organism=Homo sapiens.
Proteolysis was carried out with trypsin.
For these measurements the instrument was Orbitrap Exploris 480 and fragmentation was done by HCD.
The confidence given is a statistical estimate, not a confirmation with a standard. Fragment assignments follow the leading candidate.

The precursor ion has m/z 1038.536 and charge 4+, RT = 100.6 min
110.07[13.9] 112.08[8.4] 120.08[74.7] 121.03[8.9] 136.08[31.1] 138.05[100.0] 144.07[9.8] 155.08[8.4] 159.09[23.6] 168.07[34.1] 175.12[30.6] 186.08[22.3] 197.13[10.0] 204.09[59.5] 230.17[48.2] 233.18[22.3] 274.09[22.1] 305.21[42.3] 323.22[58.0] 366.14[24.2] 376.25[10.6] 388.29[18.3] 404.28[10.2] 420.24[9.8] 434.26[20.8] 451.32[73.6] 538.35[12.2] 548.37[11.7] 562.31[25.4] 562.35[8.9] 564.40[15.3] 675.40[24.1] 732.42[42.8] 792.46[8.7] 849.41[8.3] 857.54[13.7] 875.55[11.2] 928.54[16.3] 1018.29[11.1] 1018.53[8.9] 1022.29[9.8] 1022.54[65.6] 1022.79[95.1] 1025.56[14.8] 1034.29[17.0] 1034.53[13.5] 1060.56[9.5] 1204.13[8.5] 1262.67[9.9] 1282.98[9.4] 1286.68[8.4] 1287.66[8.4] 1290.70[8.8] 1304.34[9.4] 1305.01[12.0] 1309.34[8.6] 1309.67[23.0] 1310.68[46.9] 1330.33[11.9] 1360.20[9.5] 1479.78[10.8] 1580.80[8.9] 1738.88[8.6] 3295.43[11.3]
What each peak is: 451.32 [y1 +K(+304.21)]; 538.35 [y2 +S]; 1738.88 [y24++]; 434.26 [b1 +(+304.21)-E]; 562.31 [b2 +Q]; 675.40 [b3 +L]; 732.42 [b4 +G]; 928.54 [b6 +PV]; 1286.68 [b9 +TQE]; 1022.54 [parent-CH4SO++++]; 1034.29 [parent-NH3++++]; 120.08 [immonium F]; 159.09 [immonium W]; 305.21 [whole tag]; 1022.79 [parent-CH4SO++++ iso1]; 1034.53 [parent-NH3++++ iso1]
Shortlist:
1. (+304.21)-EQLGPVTQEFWDN(+0.98)LEK(+304.21)ETEGLRQEM(+15.99)SK(+304.21): weak
2. (+304.21)-EQLGPVTQ(+0.98)EFWDNLEK(+304.21)ETEGLRQEM(+15.99)SK(+304.21): very weak
3. (+304.21)-EQLGPVTQEFWDNLEK(+304.21)ETEGLRQ(+0.98)EM(+15.99)SK(+304.21): very weak